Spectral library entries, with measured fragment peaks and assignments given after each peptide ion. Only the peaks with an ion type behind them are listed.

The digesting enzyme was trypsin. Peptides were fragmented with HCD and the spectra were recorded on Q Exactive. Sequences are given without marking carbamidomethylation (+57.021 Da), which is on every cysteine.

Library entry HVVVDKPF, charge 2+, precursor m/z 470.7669
mz:110.071 int:100 Imm-H
mz:120.081 int:30 Imm-F
mz:209.139 int:80 a2
mz:237.134 int:55 b2
mz:263.139 int:61 y2
mz:318.191 int:21 b3-H2O
mz:336.203 int:19 b3
mz:550.299 int:10 b5
mz:704.393 int:8 y6
Assignment confidence: 0.90

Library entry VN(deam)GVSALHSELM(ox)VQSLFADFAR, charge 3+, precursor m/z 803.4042
mz:110.071 int:11 Imm-H
mz:120.081 int:16 Imm-F
mz:175.119 int:23 y1
mz:215.102 int:7 b2
mz:228.134 int:12 int VQ
mz:244.129 int:9 a3
mz:272.123 int:24 b3
mz:393.223 int:52 y3
mz:498.241 int:10 b10++
mz:508.250 int:19 y4
mz:518.761 int:7 y9-H2O++
mz:554.784 int:16 b11++
mz:579.285 int:46 y5
mz:619.298 int:8 b12-H2O++
mz:628.302 int:28 b12++
mz:726.355 int:83 y6
mz:779.402 int:8 b8
mz:839.440 int:36 y7
mz:926.471 int:100 y8
mz:977.475 int:8 b10-H2O
mz:995.477 int:13 b10
mz:1037.508 int:19 y9-NH3
mz:1054.530 int:42 y9
mz:1108.560 int:17 b11
mz:1153.597 int:24 y10
mz:1255.598 int:15 b12
Assignment confidence: 0.98

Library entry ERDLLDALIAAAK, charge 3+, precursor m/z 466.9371
mz:129.102 int:34 y1-H2O
mz:130.086 int:17 y1-NH3
mz:143.081 int:11 int AA
mz:147.112 int:42 y1
mz:157.133 int:17 int AL-CO
mz:159.076 int:10 int DA-CO
mz:185.128 int:27 int AL
mz:187.071 int:12 int DA
mz:200.139 int:9 y2-H2O
mz:214.118 int:8 int AAA
mz:218.150 int:43 y2
mz:256.165 int:24 int IAA
mz:289.186 int:41 y3
mz:298.212 int:11 int ALI
mz:327.201 int:9 int IAAA
mz:360.223 int:81 y4
mz:401.176 int:36 b3
mz:473.306 int:82 y5
mz:486.264 int:15 a4
mz:496.249 int:19 b4-H2O
mz:514.261 int:68 b4
mz:586.393 int:30 y6
mz:599.351 int:11 a5
mz:627.346 int:17 b5
mz:657.425 int:18 y7
mz:724.358 int:9 b6-H2O
mz:742.371 int:100 b6
mz:772.459 int:18 y8
mz:813.407 int:61 b7
mz:898.499 int:9 a8
mz:926.495 int:20 b8
Assignment confidence: 0.99

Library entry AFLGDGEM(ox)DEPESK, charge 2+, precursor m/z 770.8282
mz:120.081 int:58 Imm-F
mz:129.102 int:7 y1-H2O
mz:130.086 int:4 y1-NH3
mz:147.112 int:8 y1
mz:171.113 int:6 int LG
mz:187.071 int:3 int GE
mz:191.118 int:100 a2
mz:216.134 int:7 y2-H2O
mz:219.112 int:92 b2
mz:227.103 int:5 int EP
mz:233.164 int:10 int FL-CO
mz:234.144 int:37 y2
mz:261.159 int:4 int FL
mz:263.070 int:5 int M(ox)D
mz:286.139 int:11 int LGD
mz:314.134 int:5 int PES
mz:332.197 int:6 b3
mz:392.111 int:4 int EM(ox)D
mz:442.229 int:7 y4-H2O
mz:449.132 int:3 int DGEM(ox)
mz:460.239 int:83 y4
mz:571.271 int:12 y5-H2O
mz:589.282 int:14 y5
mz:661.773 int:4 y12++
mz:704.307 int:14 y6
mz:787.345 int:7 y7-CH4SO
mz:851.342 int:13 y7
mz:973.402 int:12 y9-CH4SO
mz:980.386 int:4 y8
mz:1037.407 int:18 y9
mz:1088.435 int:9 y10-CH4SO
mz:1145.455 int:26 y11-CH4SO
mz:1152.431 int:9 y10
mz:1209.455 int:39 y11
mz:1258.541 int:9 y12-CH4SO
Assignment confidence: 0.99

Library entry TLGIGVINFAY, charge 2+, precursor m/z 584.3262
mz:120.081 int:100 Imm-F
mz:136.075 int:45 Imm-Y
mz:143.118 int:5 int LG-CO
mz:171.113 int:6 int LG
mz:182.081 int:71 y1
mz:187.144 int:52 a2
mz:191.118 int:7 int FA-CO
mz:200.140 int:8 int IN-CO
mz:215.139 int:20 b2
mz:219.112 int:9 int FA
mz:228.134 int:24 int IN
mz:234.124 int:10 int NF-CO
mz:253.118 int:16 y2
mz:262.117 int:11 int NF
mz:272.160 int:15 b3
mz:327.203 int:8 int VIN
mz:333.156 int:7 int NFA
mz:375.204 int:7 int INF
mz:424.255 int:5 b5-H2O
mz:513.335 int:6 a6
mz:523.329 int:13 b6-H2O
mz:541.335 int:12 b6
mz:636.414 int:4 b7-H2O
mz:654.413 int:5 b7
mz:750.452 int:6 b8-H2O
mz:751.432 int:5 b8-NH3
mz:768.458 int:8 b8
Assignment confidence: 0.99